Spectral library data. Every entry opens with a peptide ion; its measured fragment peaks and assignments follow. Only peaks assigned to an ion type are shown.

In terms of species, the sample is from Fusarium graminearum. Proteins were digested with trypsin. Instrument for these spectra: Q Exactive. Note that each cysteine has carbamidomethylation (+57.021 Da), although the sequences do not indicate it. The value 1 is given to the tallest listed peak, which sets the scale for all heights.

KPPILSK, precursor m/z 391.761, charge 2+
60.045 0.03 S immonium | 70.066 0.39 P immonium | 84.082 1.00 K-NH3 immonium | 86.097 0.21 L/I immonium | 101.108 0.04 a1+ | 129.103 0.46 y1-H2O+ | 130.087 0.07 y1-NH3+ | 147.113 0.11 y1+
208.145 0.04 b2-H2O+ | 209.129 0.02 b2-NH3+ | 216.136 0.02 y2-H2O+ | 217.119 0.03 y2-NH3+ | 226.156 0.05 b2+ | 234.146 0.08 y2+ | 279.188 0.04 y5++ | 308.199 0.05 PPI internal
324.229 0.04 PIL internal | 327.714 0.23 y6++ | 347.231 0.08 y3+ | 382.758 0.02 p-H2O++ | 383.248 0.05 p-NH3++ | 411.261 0.02 PILS internal | 421.282 0.06 PPIL internal | 460.316 0.02 y4+
508.317 0.02 PPILS internal | 539.357 0.01 y5-H2O+ | 557.367 0.17 y5+ | 636.413 0.02 b6+ | 654.420 0.18 y6+
Certainty: 0.99

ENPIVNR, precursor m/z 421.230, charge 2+
70.066 1.00 P immonium | 72.082 0.14 V immonium | 84.045 0.47 E-H2O immonium | 86.097 0.21 L/I immonium | 87.056 0.05 N immonium | 102.056 0.28 a1+ | 112.087 0.03 R-NH3 immonium | 158.093 0.03 y1-NH3+
175.120 0.26 y1+ | 183.150 0.59 PI-CO internal | 185.164 0.04 IV-CO internal | 211.145 0.21 PI internal | 213.162 0.03 IV internal | 216.098 0.12 a2+ | 226.083 0.35 b2-H2O+ | 227.066 0.10 b2-NH3+
244.093 0.14 b2+ | 272.137 0.09 y2-NH3+ | 289.162 0.26 y2+ | 299.688 0.74 y5++ | 310.214 0.04 PIV internal | 323.136 0.08 b3-H2O+ | 324.121 0.03 b3-NH3+ | 371.205 0.06 y3-NH3+
388.231 0.99 y3+ | 412.717 0.03 p-NH3++ | 424.254 0.03 NPIV internal | 501.316 0.53 y4+ | 581.344 0.06 y5-NH3+ | 598.369 0.92 y5+
Certainty: 0.99

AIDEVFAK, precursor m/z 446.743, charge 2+
72.082 0.04 V immonium | 84.082 0.04 K-NH3 immonium | 86.097 0.77 L/I immonium | 120.081 0.05 F immonium | 129.103 0.07 y1-H2O+ | 130.087 0.03 y1-NH3+ | 147.113 0.10 y1+ | 157.134 1.00 a2+
185.129 0.12 b2+ | 200.140 0.03 y2-H2O+ | 201.124 0.02 y2-NH3+ | 217.083 0.03 DE-CO internal | 218.151 0.14 y2+ | 219.113 0.01 FA internal | 219.150 0.02 VF-CO internal | 229.119 0.03 ID internal
245.077 0.21 DE internal | 247.143 0.02 VF internal | 300.157 0.02 b3+ | 318.183 0.01 VFA internal | 326.136 0.01 DEV-H2O internal | 344.146 0.23 DEV internal | 365.219 0.19 y3+ | 376.189 0.01 EVF internal
464.288 0.08 y4+ | 491.214 0.05 DEVF internal | 575.321 0.01 y5-H2O+ | 593.330 0.05 y5+ | 708.358 0.24 y6+
Certainty: 0.99